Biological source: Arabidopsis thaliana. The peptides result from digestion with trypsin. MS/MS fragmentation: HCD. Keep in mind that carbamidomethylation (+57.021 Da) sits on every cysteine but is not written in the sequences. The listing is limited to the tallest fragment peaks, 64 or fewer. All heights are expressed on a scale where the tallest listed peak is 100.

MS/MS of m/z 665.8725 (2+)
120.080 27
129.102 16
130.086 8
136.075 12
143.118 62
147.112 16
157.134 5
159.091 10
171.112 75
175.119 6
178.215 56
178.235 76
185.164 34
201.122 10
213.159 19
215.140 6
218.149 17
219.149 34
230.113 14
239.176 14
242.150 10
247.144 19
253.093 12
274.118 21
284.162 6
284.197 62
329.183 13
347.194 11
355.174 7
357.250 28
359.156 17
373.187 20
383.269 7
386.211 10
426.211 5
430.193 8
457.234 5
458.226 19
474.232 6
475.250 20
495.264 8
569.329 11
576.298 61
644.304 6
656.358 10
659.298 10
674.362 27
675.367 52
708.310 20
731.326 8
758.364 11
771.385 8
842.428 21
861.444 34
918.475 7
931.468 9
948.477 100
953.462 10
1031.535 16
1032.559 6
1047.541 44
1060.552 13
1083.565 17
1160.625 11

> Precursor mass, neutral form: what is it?
A neutral mass of 1329.730 Da follows from (m/z − 1.00728) × 2.

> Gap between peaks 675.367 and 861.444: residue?
The spacing of 186.077 matches tryptophan (W), whose residue mass is 186.079.

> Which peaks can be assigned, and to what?
147.112 y_1 +K, 218.149 y_2 +A, 347.194 y_3 +E, 475.250 y_4 +Q, 576.298 y_5 +T, 675.367 y_6 +V, 861.444 y_7 +W, 948.477 y_8 +S, 1047.541 y_9 +V, 1160.625 y_10 +I, 171.112 b_2 +AV, 284.197 b_3 +I, 129.102 y_1-18, 130.086 y_1-17, 201.122 y_2-17, 329.183 y_3-18, 458.226 y_4-17, 143.118 a_2, 185.164 internal-VI-28, 213.159 internal-VI, 230.113 internal-TQ, 274.118 internal-SW, 355.174 internal-VSW-18, 359.156 internal-TQE, 373.187 internal-VSW, 430.193 internal-TQEA, 474.232 internal-SWVT, 159.091 imm(W)

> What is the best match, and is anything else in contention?
- AVIVSWVTQEAK (0.99)

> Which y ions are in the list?
y1, y2, y3, y4, y5, y6, y7, y8, y9 and y10.

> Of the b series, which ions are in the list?
b2 and b3.